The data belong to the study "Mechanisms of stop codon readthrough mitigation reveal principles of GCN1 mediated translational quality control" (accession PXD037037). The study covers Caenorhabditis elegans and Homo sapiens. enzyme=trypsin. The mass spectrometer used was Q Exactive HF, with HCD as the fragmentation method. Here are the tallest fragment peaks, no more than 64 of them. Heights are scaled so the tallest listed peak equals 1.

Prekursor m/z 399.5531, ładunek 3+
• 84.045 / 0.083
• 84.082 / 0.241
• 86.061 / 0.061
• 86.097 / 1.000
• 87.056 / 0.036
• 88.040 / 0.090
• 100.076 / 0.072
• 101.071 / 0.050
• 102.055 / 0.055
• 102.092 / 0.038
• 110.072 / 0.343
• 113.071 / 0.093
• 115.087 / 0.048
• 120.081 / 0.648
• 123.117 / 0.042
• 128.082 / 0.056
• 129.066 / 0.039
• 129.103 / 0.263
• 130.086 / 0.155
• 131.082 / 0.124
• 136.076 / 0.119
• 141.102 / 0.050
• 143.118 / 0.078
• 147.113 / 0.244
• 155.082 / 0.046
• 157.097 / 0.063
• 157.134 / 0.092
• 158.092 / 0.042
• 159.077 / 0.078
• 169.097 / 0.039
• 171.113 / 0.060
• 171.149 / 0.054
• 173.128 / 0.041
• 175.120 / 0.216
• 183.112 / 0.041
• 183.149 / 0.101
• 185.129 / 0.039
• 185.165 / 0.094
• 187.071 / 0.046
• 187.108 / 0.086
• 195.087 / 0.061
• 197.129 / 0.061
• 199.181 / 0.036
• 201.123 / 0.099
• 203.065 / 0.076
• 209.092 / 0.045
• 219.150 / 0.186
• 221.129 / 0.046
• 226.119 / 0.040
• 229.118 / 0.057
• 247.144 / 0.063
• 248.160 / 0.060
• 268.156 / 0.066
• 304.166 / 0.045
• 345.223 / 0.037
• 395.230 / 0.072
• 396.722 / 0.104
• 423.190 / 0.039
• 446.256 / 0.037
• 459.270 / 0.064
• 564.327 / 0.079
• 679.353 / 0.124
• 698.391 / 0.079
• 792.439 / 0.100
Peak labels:
y1 +R 175.120
y4 +NFK 564.327
y5 +D 679.353
y6 +L 792.439
y6++ 396.722
y7++ +V 446.256
b2 +GT 159.077
y1-NH3 158.092
a2 131.082
immonium K-NH3 84.082
immonium L/I 86.097
immonium N 87.056
immonium D 88.040
immonium F 120.081
Best hit: GTFVLDNFKR - firm
Mods: none
Bonds covered: 6 of 9
Protein match: Probable elongation factor 1-gamma (eef-1G, P54412)
Residues: 249-258
Organism: Caenorhabditis elegans
Measured neutral mass: 1195.637 Da